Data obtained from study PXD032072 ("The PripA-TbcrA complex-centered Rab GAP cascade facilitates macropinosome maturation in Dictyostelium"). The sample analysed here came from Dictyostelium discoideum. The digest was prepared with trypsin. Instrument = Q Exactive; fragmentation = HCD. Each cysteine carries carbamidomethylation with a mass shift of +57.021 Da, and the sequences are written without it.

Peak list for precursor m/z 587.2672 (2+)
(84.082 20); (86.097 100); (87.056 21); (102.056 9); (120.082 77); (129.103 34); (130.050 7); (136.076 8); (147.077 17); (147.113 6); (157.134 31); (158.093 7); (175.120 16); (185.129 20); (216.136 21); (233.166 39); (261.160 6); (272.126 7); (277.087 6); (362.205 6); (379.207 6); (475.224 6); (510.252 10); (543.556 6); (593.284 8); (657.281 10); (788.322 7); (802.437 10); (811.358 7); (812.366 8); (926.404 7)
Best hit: LANSMM[Oxidation]MFGR (0.75) / LANSM[Oxidation]MMFGR (0.10) / LANSMMM[Oxidation]FGR (0.10)
Protein match: Small ribosomal subunit protein uS7 (rps5, Q54MA6)
Organism: Dictyostelium discoideum
Precursor neutral mass: 1172.520 Da
Fragment matches (first sequence): [(86.10, "imm. L/I"), (87.06, "imm. N"), (120.08, "imm. F"), (157.13, "a2"), (158.09, "y1-NH3"), (175.12, "y1"), (185.13, "b2"), (379.21, "y3"), (510.25, "y4"), (593.28, "y5-CH4SO"), (657.28, "y5"), (788.32, "y6"), (811.36, "y7-CH4SO")]